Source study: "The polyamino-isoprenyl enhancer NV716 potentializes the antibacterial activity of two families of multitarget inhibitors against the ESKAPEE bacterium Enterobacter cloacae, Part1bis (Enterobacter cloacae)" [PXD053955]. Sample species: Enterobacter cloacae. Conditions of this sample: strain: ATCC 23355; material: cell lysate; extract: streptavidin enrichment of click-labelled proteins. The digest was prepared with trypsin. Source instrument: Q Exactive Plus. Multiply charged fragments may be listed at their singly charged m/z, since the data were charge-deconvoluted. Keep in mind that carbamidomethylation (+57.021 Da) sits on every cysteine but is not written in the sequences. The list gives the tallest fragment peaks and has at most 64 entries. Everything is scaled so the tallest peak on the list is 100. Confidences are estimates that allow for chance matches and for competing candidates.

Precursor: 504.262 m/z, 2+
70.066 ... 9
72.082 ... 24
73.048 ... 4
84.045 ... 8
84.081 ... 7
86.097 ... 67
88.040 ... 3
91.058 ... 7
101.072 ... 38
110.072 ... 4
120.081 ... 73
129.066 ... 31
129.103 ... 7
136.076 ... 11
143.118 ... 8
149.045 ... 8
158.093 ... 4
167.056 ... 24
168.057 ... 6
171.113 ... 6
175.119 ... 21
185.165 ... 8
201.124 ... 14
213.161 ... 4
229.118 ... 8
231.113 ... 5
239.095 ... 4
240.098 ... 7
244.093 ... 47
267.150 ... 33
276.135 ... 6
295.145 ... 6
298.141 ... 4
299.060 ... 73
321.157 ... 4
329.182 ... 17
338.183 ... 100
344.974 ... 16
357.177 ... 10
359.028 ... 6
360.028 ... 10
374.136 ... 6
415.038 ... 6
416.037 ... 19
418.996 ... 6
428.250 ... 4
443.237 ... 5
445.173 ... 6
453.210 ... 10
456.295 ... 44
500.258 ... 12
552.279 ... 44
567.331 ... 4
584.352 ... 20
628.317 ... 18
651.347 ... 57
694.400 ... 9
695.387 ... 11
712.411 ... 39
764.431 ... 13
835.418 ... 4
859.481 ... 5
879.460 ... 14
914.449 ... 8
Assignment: GADLVVDYR - secure
Modifications: none; Chemical formula: C44H70N12O15; Bond coverage: 7 of 8; Protein: Zinc-type alcohol dehydrogenase-like protein (HWQ14_01445, A0A7H8U9B4); Residues: 192-200; Protein's organism: Enterobacter cloacae; Observed mass: 1006.509 Da; Residues the ladder does not order: G1-A2
Peak labels: y1 +R at 175.119, y2 +Y at 338.183, y3 +D at 453.210, y4 +V at 552.279, y5 +V at 651.347, y6 +L at 764.431, y7 +D at 879.460, b2 +GA at 129.066, b3 +D at 244.093, b4 +L at 357.177, y1-NH3 at 158.093, y2-NH3 at 321.157, a2 at 101.072, a4 at 329.182, int(LV-CO) at 185.165, int(DL-CO) at 201.124, int(LV) at 213.161, int(DL) at 229.118, imm(V) at 72.082, imm(L/I) at 86.097, imm(D) at 88.040, imm(Y) at 136.076